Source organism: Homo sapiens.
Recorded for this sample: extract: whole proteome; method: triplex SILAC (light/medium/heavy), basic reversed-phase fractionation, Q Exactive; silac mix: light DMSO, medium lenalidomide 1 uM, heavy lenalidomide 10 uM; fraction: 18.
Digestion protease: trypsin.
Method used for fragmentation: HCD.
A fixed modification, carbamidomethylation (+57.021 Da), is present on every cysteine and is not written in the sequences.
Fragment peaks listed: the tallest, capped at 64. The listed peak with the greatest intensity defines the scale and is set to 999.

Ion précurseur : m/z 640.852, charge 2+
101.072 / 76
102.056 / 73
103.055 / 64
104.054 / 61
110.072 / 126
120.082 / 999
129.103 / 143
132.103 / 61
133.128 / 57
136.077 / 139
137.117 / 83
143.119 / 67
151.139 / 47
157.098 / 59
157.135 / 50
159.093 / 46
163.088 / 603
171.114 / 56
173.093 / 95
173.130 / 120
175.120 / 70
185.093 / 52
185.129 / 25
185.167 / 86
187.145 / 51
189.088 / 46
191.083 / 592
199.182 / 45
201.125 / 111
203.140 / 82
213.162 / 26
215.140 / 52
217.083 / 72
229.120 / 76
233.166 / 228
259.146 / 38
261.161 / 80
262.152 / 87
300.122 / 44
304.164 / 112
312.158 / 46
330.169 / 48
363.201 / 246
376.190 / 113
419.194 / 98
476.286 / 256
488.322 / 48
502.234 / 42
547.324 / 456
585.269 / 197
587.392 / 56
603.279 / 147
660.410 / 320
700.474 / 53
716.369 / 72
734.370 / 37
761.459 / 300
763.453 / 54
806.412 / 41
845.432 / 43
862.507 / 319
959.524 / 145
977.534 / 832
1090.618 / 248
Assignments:
y(1) +R	175.12
y(2) +S	262.15
y(3) +T	363.20
y(4) +I	476.29
y(5) +A	547.32
y(6) +L	660.41
y(7) +T	761.46
y(8) +T	862.51
y(9) +D	977.53
y(10) +I	1090.62
b(1) +[Carbamyl]-F	191.08
b(2) +I	304.16
b(3) +D	419.19
b(6) +TTL	734.37
y(9)-H2O	959.52
b(4)-H2O	502.23
b(5)-H2O	603.28
b(6)-H2O	716.37
a(1)	163.09
internal LA-CO	157.14
internal LA	185.13
internal TL-CO	187.15
internal TS	189.09
internal ID-CO	201.13
internal TL	215.14
internal DT	217.08
internal ID	229.12
internal IDT-H2O	312.16
internal IDT	330.17
imm(F)	120.08
Candidate sequences:
  [Carbamyl]-FIDTTLAITSR	confident, 99%
Modified residues: carbamylation on the N-terminus | Chemical formula: C56H93N15O19 | Bonds covered: 10 of 10 | Residues the ladder does not order: none